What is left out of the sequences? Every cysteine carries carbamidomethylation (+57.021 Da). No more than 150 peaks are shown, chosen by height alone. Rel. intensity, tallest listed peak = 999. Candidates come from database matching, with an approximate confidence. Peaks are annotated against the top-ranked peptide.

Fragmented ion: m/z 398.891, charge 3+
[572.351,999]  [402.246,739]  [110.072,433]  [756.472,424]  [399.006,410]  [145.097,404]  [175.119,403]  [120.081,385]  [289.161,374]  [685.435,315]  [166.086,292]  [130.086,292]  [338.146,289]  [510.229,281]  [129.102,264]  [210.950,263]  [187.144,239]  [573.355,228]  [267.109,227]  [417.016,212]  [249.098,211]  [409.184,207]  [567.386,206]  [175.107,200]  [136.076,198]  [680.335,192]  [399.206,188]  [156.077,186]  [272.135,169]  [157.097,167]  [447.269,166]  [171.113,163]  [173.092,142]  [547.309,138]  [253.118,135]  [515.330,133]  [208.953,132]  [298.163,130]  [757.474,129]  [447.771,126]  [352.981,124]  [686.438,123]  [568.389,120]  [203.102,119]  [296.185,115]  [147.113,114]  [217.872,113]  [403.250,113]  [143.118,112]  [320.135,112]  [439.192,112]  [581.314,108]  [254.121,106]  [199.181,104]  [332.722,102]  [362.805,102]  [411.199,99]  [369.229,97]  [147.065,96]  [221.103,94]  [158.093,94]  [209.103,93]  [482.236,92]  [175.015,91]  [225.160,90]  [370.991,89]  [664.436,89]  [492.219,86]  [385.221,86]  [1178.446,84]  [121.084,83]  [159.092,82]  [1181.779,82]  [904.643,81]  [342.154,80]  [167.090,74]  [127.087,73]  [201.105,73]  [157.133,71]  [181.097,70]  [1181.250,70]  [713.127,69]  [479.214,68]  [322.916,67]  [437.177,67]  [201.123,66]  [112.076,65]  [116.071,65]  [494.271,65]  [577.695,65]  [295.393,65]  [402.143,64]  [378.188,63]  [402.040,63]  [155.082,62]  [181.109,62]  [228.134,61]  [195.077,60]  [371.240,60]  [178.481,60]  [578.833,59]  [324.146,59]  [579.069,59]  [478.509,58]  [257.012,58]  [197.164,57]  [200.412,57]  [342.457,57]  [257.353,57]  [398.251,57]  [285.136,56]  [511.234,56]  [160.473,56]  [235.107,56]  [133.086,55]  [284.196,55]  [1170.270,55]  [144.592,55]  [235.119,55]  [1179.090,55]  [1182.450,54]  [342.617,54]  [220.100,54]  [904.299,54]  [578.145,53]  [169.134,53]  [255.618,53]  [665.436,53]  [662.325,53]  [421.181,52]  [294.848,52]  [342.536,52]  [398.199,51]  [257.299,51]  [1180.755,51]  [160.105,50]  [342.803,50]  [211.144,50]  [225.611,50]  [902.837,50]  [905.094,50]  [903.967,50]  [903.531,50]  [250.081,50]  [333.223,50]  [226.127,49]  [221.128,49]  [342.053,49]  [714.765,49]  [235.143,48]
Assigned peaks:
y1 +R	175.119
y2 +N	289.161
y3 +L	402.246
y4 +L	515.330
y5 +G	572.351
y6 +I	685.435
y7 +A	756.472
y8^2 +H	447.269
y10^2 +AE	547.309
b2 +TA	173.092
b4 +EH	439.192
b4^2	220.100
b5 +A	510.229
b5^2	255.618
b7 +IG	680.335
y1-NH3	158.093
y2-NH3	272.135
y3-NH3	385.221
b2-H2O	155.082
b4-H2O	421.181
b5-H2O	492.219
b7-H2O	662.325
a2	145.097
a4	411.199
a5	482.236
int. IGL	284.196
int. AEH-H2O	320.135
int. AEH	338.146
int. AEHA	409.184
immonium H	110.072
y3 iso1	403.250
y8^2 iso1	447.771
b5 iso1	511.234
y5 iso1	573.355
y6 iso1	686.438
y7 iso1	757.474
Best match: TAEHAIGLLNR 99%
Modified residues: none
Formula: C51H87N17O16
Share of listed intensity explained: 41%
Protein match: RNA-binding protein RBM5 and related proteins, contain G-patch and RRM domains (A0A0F7SQG9)
Location: 522-532
Protein's organism: Phaffia rhodozyma

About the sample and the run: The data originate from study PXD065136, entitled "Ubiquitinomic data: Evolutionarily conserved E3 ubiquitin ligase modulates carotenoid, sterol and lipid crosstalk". Taxonomy: Phaffia rhodozyma. Recorded for this sample: strain: CBS 6938; genotype: wild type; material: cells; time: 12 h culture; extract: K-ε-GG ubiquitin remnant peptide enrichment. Enzyme used for proteolysis: trypsin. The spectra come from Q Exactive HF-X, and fragmentation was by HCD.